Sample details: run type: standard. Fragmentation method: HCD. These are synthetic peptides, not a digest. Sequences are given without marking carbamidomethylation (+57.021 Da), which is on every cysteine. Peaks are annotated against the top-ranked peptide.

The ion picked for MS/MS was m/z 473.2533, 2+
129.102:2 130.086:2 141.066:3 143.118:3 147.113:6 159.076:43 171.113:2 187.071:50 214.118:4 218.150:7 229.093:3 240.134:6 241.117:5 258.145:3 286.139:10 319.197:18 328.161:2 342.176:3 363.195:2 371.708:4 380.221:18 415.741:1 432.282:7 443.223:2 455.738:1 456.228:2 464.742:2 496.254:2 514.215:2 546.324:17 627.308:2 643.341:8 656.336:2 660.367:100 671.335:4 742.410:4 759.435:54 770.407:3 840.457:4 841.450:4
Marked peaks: 129.102 (y1-H2O), 130.086 (y1-NH3), 143.118 (AV-CO internal), 147.113 (y1), 159.076 (a2), 171.113 (AV internal), 187.071 (b2), 214.118 (VN internal), 218.150 (y2), 229.093 (NN internal), 258.145 (a3), 286.139 (b3), 319.197 (y3), 328.161 (VNN internal), 342.176 (NNI internal), 371.708 (y7-NH3^2), 380.221 (y7^2), 415.741 (y8^2), 432.282 (y4), 443.223 (NNIT internal), 464.742 (precursor-NH3^2), 546.324 (y5), 627.308 (b6), 643.341 (y6-NH3), 660.367 (y6), 742.410 (y7-NH3), 759.435 (y7)
Interpretation: DAVNNITAK
ID confidence: high, 99%
Molecular formula: C39H68N12O15; Calculated mass: 944.4927 Da; Mass error: -0.7 ppm; Measured neutral mass: 944.492 Da; Order taken from the database: none